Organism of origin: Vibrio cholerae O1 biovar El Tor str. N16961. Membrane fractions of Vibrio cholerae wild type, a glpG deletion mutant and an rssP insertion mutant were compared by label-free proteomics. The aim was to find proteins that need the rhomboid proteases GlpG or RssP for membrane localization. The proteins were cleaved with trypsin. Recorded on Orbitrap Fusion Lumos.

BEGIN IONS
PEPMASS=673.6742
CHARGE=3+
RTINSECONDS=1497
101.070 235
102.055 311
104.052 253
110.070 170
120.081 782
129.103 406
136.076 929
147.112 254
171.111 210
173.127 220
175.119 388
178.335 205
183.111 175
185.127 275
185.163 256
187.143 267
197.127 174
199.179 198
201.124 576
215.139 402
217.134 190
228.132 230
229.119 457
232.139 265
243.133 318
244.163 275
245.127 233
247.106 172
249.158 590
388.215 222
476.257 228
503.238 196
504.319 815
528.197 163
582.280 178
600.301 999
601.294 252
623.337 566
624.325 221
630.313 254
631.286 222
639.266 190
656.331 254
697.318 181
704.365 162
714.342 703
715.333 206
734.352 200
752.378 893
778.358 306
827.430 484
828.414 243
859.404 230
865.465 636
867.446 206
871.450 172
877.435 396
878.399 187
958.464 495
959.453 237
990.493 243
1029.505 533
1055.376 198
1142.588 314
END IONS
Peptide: VESSLDFVIAMLNPDGSPK, probability 99%
Molecular formula: C89H143N21O30S; Monoisotopic mass: 2018.0030 Da; Precursor error: -1.1 ppm; Source protein: Succinate dehydrogenase iron-sulfur subunit (VC_2657, Q9KNS4); Position in protein: 230-248; Protein's organism: Vibrio cholerae; Stretches of unproven order: V1-E2, S3-L5, G16-S17
Labelled peaks: 147.112 y1+ | 244.163 y2+ | 388.215 y4+ | 503.238 y5+ | 600.301 y6+ | 714.342 y7+ | 827.430 y8+ | 958.464 y9+ | 1029.505 y10+ | 1142.588 y11+ | 752.378 y14++ | 229.119 b2+ | 631.286 b6+ | 778.358 b7+ | 877.435 b8+ | 129.103 y1-H2O+ | 582.280 y6-H2O+ | 697.318 y7-NH3+ | 859.404 b8-H2O+ | 201.124 a2+ | 185.127 internal IA | 228.132 internal LN | 102.055 immonium E | 104.052 immonium M | 120.081 immonium F